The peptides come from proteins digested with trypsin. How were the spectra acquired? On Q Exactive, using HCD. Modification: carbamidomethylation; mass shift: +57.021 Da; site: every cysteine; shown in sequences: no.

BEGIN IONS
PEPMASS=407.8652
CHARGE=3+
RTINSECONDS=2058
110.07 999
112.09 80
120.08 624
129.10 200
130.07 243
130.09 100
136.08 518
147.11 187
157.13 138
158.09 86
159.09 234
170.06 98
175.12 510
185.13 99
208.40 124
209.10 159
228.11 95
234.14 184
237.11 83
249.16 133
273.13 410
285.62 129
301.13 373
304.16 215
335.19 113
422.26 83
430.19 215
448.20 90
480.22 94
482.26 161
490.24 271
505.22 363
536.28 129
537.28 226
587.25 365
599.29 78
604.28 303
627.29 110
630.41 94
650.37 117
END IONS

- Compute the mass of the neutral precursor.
  Multiplying (m/z − 1.00728) by 3 gives a neutral mass of 1220.574 Da.

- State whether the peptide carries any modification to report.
  None to report.

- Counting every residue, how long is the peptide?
  It has 9 residues.

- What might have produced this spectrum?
  HYFGINWER (99%)

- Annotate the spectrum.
  - y1, 175.12
- y2, 304.16
- y3, 490.24
- y4, 604.28
- b2, 301.13
- b3, 448.20
- b4, 505.22
- y1-NH3, 158.09
- y3-NH3²⁺, 237.11
- y4-NH3, 587.25
- b3-H2O, 430.19
- a2, 273.13
- imm(H), 110.07
- imm(R-NH3), 112.09
- imm(F), 120.08
- imm(Y), 136.08
- imm(W), 159.09

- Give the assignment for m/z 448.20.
  Ion b3 is the peak at m/z 448.20: the first 3 residues (HYF), charge 1+.

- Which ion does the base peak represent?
  The ion imm(H) accounts for m/z 110.07: the immonium ion of histidine.